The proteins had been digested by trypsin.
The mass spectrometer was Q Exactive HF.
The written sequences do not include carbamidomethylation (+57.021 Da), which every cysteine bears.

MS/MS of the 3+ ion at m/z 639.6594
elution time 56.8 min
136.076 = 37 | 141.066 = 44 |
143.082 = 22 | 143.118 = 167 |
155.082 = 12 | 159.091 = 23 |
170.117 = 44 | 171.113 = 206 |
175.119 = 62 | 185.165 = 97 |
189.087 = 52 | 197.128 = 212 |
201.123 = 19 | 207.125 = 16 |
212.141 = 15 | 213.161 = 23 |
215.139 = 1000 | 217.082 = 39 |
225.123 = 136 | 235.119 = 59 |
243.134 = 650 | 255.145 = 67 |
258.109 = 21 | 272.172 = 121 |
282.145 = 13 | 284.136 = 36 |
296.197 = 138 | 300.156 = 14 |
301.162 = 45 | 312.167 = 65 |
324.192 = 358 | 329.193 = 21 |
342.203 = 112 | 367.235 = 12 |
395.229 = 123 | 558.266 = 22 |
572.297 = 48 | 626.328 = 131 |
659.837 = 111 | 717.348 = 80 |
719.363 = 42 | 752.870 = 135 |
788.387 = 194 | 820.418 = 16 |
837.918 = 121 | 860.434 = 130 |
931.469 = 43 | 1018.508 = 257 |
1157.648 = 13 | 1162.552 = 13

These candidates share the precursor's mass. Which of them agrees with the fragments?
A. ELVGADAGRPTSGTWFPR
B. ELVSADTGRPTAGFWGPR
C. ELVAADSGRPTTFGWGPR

It's C: ELVAADSGRPTTFGWGPR. In terms of matched b and y ions, the counts are 6 for A, 8 for B and 14 for C.

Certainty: secure
Peak identities: 143.082 (AA internal) | 143.118 (VA-CO internal) | 155.082 (GP internal) | 159.091 (immonium W) | 171.113 (VA internal) | 175.119 (y1) | 185.165 (LV-CO internal) | 213.161 (LV internal) | 215.139 (a2) | 225.123 (b2-H2O) | 243.134 (b2) | 255.145 (y2-NH3) | 258.109 (AAD internal) | 272.172 (y2) | 282.145 (PTT-H2O internal) | 300.156 (PTT internal) | 301.162 (SGR internal) | 312.167 (y3-NH3) | 324.192 (b3-H2O) | 329.193 (y3) | 342.203 (b3) | 395.229 (b4-H2O) | 572.297 (y5) | 659.837 (y12²⁺) | 717.348 (y13²⁺) | 719.363 (y6) | 752.870 (y14²⁺) | 788.387 (y15²⁺) | 820.418 (y7) | 837.918 (y16²⁺) | 1018.508 (y9)